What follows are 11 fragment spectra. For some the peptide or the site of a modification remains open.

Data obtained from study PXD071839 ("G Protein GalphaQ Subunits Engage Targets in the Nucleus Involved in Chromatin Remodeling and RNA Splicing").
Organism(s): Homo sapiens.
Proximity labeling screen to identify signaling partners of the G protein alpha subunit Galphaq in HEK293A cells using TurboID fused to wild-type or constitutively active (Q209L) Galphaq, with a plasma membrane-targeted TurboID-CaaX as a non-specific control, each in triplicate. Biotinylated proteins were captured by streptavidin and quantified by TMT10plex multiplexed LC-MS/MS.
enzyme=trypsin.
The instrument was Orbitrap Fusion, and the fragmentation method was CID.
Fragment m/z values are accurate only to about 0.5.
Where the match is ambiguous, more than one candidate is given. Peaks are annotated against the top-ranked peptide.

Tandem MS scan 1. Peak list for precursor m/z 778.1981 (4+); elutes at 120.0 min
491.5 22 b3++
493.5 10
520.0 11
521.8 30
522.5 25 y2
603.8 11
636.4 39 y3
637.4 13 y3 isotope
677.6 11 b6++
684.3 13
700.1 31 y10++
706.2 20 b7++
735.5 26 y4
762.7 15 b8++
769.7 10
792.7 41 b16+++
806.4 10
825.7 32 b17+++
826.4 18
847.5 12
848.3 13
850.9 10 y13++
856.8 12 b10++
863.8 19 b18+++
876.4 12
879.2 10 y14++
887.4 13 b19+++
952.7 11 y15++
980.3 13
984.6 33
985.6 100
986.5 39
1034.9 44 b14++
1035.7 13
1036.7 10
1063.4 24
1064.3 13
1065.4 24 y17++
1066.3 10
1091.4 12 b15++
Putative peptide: [TMTpro]-MK[TMTpro]LPQFGISTPGSDLH[Carbamidomethyl]VNAK[TMTpro]
Reliability: 70%
Neutral mass: 3108.763 Da

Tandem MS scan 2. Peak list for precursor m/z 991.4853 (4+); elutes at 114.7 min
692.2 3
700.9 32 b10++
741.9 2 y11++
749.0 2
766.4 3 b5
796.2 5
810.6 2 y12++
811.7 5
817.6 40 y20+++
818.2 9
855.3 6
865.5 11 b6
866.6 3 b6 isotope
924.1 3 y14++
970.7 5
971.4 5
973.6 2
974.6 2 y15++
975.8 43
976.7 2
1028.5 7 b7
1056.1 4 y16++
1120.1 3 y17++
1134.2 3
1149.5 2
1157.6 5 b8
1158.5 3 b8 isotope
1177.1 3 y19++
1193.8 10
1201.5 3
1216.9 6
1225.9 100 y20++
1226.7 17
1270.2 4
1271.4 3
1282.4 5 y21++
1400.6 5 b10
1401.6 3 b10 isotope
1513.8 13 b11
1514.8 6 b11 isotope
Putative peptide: [TMTpro]-SGN[Deamidated]SDVYENEIPGGQYTNLHFQAHSM[Oxidation]GLGSK[TMTpro]
Reliability: 85%
Monoisotopic mass: 3961.9038 Da; Mass error: +2.1 ppm; Neutral mass: 3961.912 Da

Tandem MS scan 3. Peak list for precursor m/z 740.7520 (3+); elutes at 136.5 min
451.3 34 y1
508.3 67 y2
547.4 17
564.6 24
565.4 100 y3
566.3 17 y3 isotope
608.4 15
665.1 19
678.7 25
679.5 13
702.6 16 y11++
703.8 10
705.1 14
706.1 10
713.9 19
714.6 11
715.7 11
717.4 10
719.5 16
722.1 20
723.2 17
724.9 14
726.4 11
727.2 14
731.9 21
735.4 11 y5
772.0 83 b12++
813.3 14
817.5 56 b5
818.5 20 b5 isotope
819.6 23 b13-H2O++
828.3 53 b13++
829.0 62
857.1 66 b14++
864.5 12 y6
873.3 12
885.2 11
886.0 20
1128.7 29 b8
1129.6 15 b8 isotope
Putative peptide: [TMTpro]-VNVEAPDVN[Deamidated]LEGLGGK[TMTpro]
Reliability: 90%
Competing matches: [TMTpro]-VN[Deamidated]VEAPDVNLEGLGGK[TMTpro] 5%
The site of the modification is ambiguous.
Monoisotopic mass: 2219.2295 Da; Mass error: +2.1 ppm; Neutral mass: 2219.234 Da

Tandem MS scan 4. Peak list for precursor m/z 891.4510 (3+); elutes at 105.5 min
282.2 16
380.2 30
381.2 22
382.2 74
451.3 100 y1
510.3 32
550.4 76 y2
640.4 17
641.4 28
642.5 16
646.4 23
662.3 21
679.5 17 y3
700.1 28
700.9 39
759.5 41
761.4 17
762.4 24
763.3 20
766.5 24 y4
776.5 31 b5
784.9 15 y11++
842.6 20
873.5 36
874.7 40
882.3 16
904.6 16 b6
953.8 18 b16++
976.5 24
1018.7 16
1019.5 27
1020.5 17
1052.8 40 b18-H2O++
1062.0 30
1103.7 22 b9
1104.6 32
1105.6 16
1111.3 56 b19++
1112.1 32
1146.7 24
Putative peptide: [TMTpro]-AEASIQAGAGDGEWEESEVK[TMTpro] picked at isotope +1
Reliability: 45%
Competing matches: [TMTpro]-AEASIQ[Deamidated]AGAGDGEWEESEVK[TMTpro] 35%
Either deamidation, or the instrument picked a heavier isotope.
Neutral mass: 2671.331 Da (M+1 peak)

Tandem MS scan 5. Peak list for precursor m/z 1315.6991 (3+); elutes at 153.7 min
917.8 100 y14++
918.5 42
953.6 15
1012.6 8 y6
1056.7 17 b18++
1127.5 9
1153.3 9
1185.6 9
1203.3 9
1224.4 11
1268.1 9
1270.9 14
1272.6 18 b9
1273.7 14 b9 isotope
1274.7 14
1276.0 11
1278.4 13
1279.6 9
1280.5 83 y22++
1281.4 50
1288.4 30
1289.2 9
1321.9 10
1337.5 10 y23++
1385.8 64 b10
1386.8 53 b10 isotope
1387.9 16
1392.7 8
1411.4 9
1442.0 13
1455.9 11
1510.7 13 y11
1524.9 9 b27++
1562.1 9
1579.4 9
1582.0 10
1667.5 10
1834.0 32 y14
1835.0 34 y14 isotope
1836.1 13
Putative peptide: [TMTpro]-DFGSIFSTLLPGAN[Deamidated]AMLAPPEGQTVLDGLEFK[TMTpro]
Reliability: 45%
Competing matches: [TMTpro]-DFGSIFSTLLPGANAMLAPPEGQTVLDGLEFK[TMTpro] picked at isotope +1 5%; [TMTpro]-DFGSIFSTLLPGANAMLAPPEGQ[Deamidated]TVLDGLEFK[TMTpro] 5%
Either deamidation, or the instrument picked a heavier isotope.
Neutral mass: 3944.075 Da

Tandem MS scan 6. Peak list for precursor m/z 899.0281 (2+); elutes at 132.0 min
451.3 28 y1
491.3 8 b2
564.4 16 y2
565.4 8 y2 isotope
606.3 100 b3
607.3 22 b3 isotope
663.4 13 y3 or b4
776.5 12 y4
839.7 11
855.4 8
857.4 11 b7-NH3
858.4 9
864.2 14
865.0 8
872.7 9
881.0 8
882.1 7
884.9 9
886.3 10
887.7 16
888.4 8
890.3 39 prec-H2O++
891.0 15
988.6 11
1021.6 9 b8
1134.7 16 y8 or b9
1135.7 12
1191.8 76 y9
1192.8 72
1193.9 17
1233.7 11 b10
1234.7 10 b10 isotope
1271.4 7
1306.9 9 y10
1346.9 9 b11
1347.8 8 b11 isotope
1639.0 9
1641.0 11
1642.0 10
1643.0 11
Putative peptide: [TMTpro]-GEN[Deamidated]GPGGFIVLK[TMTpro]
Reliability: 95%
Monoisotopic mass: 1796.0329 Da; Mass error: +4.8 ppm; Neutral mass: 1796.042 Da

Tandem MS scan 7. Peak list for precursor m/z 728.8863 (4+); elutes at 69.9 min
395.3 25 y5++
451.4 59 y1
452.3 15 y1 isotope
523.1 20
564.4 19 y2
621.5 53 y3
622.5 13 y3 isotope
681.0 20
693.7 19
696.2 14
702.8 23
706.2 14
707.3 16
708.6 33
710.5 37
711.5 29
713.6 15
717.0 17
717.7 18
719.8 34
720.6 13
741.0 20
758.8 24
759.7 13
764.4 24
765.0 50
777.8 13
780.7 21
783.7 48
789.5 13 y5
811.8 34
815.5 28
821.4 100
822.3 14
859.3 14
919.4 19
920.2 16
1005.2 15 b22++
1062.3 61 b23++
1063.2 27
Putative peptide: [TMTpro]-ASAAAAAGGGATGHPGGGQGAENPAGLK[TMTpro] picked at isotope +1
Reliability: 45%
Competing matches: [TMTpro]-ASAAAAAGGGATGHPGGGQGAEN[Deamidated]PAGLK[TMTpro] 10%; [TMTpro]-ASAAAAAGGGATGHPGGGQ[Deamidated]GAENPAGLK[TMTpro] 5%
Neutral mass: 2911.516 Da (M+1 peak)

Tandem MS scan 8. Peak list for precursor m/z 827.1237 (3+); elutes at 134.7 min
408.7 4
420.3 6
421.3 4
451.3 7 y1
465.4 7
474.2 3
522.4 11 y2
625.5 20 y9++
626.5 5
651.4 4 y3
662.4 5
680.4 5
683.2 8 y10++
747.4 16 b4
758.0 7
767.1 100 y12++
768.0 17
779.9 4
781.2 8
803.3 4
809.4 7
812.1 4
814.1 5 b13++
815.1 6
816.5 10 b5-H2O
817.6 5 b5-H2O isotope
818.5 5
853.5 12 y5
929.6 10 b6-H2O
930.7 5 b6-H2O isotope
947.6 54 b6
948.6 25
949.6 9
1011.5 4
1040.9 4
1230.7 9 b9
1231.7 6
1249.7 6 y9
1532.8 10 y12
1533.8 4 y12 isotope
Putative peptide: [TMTpro]-TVELSIPADPAN[Deamidated]LDSEAK[TMTpro]
Reliability: 85%
Monoisotopic mass: 2478.3350 Da; Mass error: +5.7 ppm; Neutral mass: 2478.349 Da

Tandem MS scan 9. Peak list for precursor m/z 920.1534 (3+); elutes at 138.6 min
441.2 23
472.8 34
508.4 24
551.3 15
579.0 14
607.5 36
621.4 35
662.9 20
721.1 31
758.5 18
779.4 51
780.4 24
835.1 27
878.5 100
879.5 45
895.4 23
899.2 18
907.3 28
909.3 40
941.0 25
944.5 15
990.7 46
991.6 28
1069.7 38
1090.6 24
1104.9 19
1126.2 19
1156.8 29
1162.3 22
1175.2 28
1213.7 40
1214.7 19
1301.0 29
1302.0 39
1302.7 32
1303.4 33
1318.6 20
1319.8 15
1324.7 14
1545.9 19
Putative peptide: not identified
Neutral mass: 2757.438 Da

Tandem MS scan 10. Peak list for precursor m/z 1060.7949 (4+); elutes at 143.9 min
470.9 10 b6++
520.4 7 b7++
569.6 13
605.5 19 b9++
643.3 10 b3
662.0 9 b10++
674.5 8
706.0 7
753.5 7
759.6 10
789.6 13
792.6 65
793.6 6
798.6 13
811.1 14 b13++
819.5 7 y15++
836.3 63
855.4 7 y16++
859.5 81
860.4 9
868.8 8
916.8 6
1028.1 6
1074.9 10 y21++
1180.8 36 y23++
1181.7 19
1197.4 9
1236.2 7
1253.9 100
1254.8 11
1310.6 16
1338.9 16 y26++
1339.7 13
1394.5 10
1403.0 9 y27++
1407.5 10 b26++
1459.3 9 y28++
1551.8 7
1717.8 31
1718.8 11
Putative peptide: [TMTpro]-LPQPEAVVALLQGMQPDGEGPVAPGGWHN[Deamidated]GPHAPWAPR picked at isotope +1
Reliability: 60%
Neutral mass: 4239.150 Da (M+1 peak)

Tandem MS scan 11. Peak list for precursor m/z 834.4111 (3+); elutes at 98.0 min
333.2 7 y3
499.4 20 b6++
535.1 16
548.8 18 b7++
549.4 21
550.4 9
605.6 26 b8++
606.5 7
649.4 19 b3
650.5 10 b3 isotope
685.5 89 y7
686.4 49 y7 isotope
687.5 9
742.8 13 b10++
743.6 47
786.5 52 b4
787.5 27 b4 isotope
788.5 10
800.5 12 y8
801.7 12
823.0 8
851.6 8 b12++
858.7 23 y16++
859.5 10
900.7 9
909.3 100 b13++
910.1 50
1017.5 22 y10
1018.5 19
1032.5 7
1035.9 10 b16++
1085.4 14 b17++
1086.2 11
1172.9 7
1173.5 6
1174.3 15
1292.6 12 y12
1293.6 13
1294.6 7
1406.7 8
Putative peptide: [TMTpro]-NMVHPNVIC[Carbamidomethyl]DGC[Carbamidomethyl]N[Deamidated]GPVVGTR
Reliability: 95%
Monoisotopic mass: 2500.1946 Da; Mass error: +6.7 ppm; Neutral mass: 2500.211 Da